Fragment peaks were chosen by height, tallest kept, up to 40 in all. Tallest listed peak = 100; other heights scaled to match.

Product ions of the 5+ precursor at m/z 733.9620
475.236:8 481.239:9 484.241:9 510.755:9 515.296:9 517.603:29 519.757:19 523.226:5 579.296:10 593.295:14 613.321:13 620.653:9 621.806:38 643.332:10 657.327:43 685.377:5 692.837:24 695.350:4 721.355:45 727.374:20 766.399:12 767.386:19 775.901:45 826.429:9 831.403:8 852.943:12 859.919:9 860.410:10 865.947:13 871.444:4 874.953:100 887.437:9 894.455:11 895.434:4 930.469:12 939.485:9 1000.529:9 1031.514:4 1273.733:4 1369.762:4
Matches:
  RLSSAHNGGSAFGAAGYGGAQPTPPMPTRPVSFHER - very strong
PTMs: none | Elemental formula: C159H241N51O48S | Explained intensity: 83% | Protein: Plakophilin-3 (PKP3, Q9Y446) | Location: 132-167 | Measured neutral mass: 3664.774 Da | Order not shown by the fragments: R1-A5, H6-N7, G8-S10, P25-M26, P27-R29, P30-R36
Fragment assignments:
871.444 y7
613.321 y10++ +PTR
727.374 y12++ +PM
775.901 y13++ +P
517.603 y13+++
826.429 y14++ +T
874.953 y15++ +P
1031.514 y19++
515.296 b5
766.399 b7 +HN
484.241 b10++ +GGS
519.757 b11++ +A
593.295 b12++ +F
621.806 b13++ +G
657.327 b14++ +A
692.837 b15++ +A
721.355 b16++ +G
481.239 b16+++
831.403 b18++ +YG
859.919 b19++ +G
895.434 b20++ +A
767.386 y13-NH3++
865.947 y15-H2O++
930.469 y16-NH3++
475.236 b10-H2O++
510.755 b11-H2O++

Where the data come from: Taxon: Homo sapiens. Recorded for this sample: material: cultured colon cancer cells; method: Q Exactive LC-MS/MS. Cleaved with trypsin. Frag. method: HCD.